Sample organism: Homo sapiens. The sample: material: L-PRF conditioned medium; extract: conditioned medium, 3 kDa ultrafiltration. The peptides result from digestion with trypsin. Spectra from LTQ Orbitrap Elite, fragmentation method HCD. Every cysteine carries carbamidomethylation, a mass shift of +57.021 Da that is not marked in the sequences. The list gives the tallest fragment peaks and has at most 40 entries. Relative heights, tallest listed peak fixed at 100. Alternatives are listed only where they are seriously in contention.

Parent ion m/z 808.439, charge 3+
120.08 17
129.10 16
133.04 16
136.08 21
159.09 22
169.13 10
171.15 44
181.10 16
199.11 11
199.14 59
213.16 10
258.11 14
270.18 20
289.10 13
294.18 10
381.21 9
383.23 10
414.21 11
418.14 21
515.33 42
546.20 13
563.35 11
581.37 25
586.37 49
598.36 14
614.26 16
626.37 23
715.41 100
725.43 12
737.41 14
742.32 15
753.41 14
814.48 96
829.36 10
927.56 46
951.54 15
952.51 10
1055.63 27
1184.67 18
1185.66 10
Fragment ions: y5 (515.33), y6 +A (586.37), y7 +E (715.41), y8 +V (814.48), y9 +L (927.56), y10 +Q (1055.63), y11 +E (1184.67), b2 +VV (199.14), b3 +A (270.18), b6 +PTI (581.37), b10 (951.54), b6-H2O (563.35), a2 (171.15), internal PT-H2O (181.10), internal PT (199.11), internal LV (213.16), internal QE (258.11), internal CQ (289.10), internal EAGR (414.21), internal CQE (418.14), internal CQEQ (546.20), internal PVCQE (614.26), internal PVCQEQ (742.32), Imm-C(cam) (133.04)
Proposed peptide: VVAPTISSPVCQEQLVEAGRLVA (very strong)
Mods: only the fixed ones
Bond coverage: 11 of 22
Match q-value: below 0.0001
Species: Homo sapiens
Measured neutral mass: 2422.295 Da
Cleavage: one end was not made by the enzyme
Order taken from the database: P4-I6, S7-V10, C11-Q12, G19-A23